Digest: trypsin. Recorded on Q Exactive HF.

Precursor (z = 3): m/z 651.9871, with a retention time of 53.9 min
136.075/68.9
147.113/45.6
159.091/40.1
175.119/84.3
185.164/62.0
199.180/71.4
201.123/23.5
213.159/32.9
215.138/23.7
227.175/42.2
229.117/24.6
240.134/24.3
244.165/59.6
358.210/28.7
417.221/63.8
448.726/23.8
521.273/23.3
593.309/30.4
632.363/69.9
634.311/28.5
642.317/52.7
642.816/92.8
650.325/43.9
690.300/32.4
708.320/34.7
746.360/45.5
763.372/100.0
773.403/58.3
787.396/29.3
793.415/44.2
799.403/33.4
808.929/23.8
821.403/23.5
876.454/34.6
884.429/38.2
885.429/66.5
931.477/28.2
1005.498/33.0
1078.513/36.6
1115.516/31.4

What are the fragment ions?
y1 +K = 147.113, y2 +P = 244.165, y3 +N = 358.210, y4 +Y = 521.273, y6 +NQ = 763.372, y7 +I = 876.454, y8 +E = 1005.498, b6 = 708.320, b7 +L = 821.403, b9 +QE = 1078.513, b2-H2O = 240.134, b6-H2O = 690.300, immonium Y = 136.075

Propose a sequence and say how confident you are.
EKYESALQEINQYNPK
Certainty: very high, 99%

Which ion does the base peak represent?
The ion observed at m/z 763.372 is y6. It represents the last 6 residues (NQYNPK), charge 1+.

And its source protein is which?
Protein kinase C and casein kinase substrate in neurons protein 2 (100121912, A0A7M7TCW3), residues 235 to 250.